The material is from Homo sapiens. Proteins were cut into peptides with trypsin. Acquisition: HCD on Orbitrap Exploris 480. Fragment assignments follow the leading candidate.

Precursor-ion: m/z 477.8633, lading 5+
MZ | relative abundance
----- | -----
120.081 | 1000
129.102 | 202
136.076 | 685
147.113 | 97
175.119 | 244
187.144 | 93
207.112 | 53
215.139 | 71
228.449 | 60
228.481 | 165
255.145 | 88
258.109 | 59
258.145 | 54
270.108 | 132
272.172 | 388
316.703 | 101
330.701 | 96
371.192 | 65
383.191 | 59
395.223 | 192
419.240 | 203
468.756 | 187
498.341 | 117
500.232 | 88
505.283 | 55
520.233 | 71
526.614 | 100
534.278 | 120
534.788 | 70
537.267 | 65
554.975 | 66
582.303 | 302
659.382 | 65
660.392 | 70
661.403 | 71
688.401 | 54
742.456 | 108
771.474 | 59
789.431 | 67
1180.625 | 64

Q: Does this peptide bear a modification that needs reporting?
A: No, there is none to report.

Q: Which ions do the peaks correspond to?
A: 175.12 (y1 +R) | 272.17 (y2 +P) | 419.24 (y3 +F) | 582.30 (y4 +Y) | 660.39 (b6) | 330.70 (b6++) | 789.43 (b7 +E) | 395.22 (b7++) | 468.76 (b8++ +F) | 534.28 (b9++ +M) | 1180.63 (b10 +L) | 526.61 (b14+++) | 255.15 (y2-NH3) | 270.11 (internal-PGD) | 383.19 (internal-PGDL) | 120.08 (imm(F)) | 136.08 (imm(Y))

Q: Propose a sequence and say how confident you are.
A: IGRPVHEFMLKPGDLLYFPR [near certain, 99%]

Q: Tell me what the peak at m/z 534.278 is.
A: The ion b9++ accounts for m/z 534.278: the first 9 residues (IGRPVHEFM), charge 2+.

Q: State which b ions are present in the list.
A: b6, b7, b8, b9, b10 and b14.